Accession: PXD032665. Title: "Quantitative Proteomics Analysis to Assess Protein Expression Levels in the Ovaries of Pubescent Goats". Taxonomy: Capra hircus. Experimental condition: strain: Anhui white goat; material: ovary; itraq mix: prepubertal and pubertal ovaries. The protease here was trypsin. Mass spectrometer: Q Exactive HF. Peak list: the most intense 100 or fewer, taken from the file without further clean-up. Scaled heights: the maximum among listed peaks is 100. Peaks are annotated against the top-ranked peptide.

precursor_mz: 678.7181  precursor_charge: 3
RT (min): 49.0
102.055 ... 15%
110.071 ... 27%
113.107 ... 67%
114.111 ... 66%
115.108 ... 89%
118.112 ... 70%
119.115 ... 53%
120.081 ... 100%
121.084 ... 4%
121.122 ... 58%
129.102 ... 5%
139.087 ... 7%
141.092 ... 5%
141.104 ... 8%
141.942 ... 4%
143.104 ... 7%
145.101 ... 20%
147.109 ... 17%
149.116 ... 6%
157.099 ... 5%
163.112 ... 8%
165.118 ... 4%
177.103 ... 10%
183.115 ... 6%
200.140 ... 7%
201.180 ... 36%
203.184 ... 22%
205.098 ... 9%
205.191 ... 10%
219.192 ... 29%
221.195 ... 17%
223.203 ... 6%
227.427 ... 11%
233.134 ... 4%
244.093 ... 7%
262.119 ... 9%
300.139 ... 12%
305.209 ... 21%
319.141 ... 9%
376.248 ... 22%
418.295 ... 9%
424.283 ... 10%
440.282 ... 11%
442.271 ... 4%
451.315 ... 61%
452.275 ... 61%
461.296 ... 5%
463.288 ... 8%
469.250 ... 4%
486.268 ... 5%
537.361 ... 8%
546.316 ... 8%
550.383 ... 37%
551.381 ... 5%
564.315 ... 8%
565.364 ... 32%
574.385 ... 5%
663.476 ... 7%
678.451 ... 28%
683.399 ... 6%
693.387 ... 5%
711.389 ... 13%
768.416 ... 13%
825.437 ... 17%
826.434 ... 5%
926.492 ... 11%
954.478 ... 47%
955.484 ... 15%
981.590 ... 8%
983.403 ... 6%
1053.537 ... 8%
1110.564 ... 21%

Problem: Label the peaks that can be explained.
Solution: {"451.315": "y1 +K(+304.21)", "550.383": "y2 +V", "981.590": "y6", "376.248": "b1 +(+304.21)-A", "711.389": "b4 +STF", "768.416": "b5 +G", "825.437": "b6 +G", "954.478": "b7 +E", "1053.537": "b8 +V", "1110.564": "b9 +G", "546.316": "b3-H2O", "693.387": "b4-H2O", "683.399": "a4", "244.093": "internal GGE", "262.119": "internal FGG", "319.141": "internal GFN", "102.055": "E immonium", "305.209": "whole tag", "113.107": "tag reporter", "114.111": "tag reporter", "115.108": "tag reporter", "118.112": "tag reporter", "119.115": "tag reporter", "121.122": "tag reporter", "826.434": "b6 13C", "955.484": "b7 13C"}

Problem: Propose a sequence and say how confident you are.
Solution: (+304.21)-ASTFGGEVGFNLVK(+304.21)
Probability: 99%